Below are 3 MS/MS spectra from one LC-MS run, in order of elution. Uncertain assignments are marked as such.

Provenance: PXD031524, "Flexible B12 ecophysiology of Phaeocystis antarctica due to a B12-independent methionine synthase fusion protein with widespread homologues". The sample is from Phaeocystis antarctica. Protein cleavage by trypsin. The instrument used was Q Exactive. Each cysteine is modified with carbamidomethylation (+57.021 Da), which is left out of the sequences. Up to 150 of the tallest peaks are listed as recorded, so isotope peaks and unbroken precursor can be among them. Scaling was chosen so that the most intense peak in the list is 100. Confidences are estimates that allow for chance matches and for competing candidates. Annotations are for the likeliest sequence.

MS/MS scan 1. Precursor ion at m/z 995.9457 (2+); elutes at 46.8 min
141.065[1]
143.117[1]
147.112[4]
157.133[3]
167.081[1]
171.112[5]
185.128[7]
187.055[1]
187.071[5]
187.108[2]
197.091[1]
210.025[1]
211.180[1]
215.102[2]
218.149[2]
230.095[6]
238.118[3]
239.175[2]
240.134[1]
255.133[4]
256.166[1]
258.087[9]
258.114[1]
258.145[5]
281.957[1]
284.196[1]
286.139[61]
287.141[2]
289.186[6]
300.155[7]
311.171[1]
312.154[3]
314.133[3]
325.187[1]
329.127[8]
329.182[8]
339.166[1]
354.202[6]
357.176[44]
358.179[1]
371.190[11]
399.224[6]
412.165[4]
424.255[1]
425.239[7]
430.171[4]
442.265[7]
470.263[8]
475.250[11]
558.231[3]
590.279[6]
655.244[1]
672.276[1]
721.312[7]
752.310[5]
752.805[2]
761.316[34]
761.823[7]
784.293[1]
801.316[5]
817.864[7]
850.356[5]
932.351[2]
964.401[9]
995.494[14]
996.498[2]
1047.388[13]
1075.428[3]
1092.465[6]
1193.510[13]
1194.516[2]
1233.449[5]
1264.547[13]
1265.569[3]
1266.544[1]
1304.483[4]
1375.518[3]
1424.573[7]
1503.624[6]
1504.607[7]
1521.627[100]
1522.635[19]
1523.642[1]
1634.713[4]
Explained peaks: nothing assigned
Best hit: unknown

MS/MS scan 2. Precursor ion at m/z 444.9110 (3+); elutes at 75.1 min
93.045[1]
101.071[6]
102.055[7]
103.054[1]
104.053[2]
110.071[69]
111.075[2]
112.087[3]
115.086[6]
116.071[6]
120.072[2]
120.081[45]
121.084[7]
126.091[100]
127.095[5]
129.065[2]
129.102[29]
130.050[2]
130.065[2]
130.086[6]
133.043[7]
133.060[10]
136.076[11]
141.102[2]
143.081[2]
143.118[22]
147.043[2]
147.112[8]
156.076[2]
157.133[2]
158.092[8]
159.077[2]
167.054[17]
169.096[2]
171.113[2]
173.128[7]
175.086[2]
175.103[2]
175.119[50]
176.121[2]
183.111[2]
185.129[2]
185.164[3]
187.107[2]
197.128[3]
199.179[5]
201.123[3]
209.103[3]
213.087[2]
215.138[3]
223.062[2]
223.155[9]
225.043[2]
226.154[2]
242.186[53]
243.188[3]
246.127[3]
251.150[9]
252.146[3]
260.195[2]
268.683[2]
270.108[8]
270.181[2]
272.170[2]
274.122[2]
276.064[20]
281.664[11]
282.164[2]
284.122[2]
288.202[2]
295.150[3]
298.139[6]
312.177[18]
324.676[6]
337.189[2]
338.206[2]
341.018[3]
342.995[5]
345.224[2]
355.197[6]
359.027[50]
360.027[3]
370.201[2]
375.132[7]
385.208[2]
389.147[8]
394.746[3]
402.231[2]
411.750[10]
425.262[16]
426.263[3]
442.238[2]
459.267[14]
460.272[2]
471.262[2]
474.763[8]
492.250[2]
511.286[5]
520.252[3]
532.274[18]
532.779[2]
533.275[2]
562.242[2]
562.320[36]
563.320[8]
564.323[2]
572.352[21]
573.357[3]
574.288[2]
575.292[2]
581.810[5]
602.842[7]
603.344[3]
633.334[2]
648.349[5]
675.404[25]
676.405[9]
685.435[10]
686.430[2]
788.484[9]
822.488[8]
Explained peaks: nothing assigned
Best hit: no peptide assigned

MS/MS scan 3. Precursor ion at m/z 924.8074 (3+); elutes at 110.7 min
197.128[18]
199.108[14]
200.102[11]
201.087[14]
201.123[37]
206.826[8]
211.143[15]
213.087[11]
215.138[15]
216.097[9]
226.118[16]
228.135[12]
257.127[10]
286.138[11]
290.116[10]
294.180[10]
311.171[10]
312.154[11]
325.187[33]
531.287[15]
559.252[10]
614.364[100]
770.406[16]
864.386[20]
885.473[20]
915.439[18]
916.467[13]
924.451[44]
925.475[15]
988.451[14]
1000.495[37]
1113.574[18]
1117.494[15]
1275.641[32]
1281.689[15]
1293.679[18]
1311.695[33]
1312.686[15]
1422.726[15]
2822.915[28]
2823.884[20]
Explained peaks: y5 = 614.36, y8 +GVD = 885.47, y9 +D = 1000.50, y10 +L = 1113.57, y12 +PT = 1311.70, b12 = 1275.64, y12-H2O = 1293.68, int. LDG = 286.14, int. VDP = 312.15
Best hit: GVPTDFVQQVFGWPTLDGVDPTQLR [probable]
Mass error: +3.1 ppm; Share of listed intensity explained: 35%; Backbone bonds with an ion: 6 of 24